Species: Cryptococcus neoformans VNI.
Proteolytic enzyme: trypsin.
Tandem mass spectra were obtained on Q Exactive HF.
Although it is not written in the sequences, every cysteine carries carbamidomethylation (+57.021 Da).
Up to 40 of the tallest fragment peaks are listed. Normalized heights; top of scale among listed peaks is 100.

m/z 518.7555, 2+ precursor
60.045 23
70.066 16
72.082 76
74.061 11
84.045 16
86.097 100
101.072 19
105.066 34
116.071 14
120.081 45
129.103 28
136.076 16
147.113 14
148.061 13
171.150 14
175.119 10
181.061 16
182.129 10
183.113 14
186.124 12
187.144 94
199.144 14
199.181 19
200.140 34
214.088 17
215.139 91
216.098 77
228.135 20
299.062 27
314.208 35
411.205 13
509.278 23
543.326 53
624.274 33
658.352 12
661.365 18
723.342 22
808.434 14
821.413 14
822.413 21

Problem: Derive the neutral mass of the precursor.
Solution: (m/z − 1.00728) × 2 = 1035.496 Da.

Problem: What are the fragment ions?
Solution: y1 +R = 175.119; y5 = 543.326; y6 +D = 658.352; y7 +Y = 821.413; b2 +SQ = 216.098; a1 = 60.045; imm. P = 70.066; imm. T = 74.061; imm. Q-NH3 = 84.045; imm. L/I = 86.097; imm. Q = 101.072; imm. Y = 136.076

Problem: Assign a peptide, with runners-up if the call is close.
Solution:
#1 SQYDPLTGR (high)

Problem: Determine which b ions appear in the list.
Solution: b2.

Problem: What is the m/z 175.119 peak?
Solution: The peak at m/z 175.119 is the ion y1, which here means the last residue (R), charge 1+.

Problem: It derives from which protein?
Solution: ubiquitinyl hydrolase 1 (CNAG_07333, J9VIB4), residues 1261 to 1269.

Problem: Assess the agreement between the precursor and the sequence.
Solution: Against the calculated m/z of 518.7565, the error is -2.0 ppm.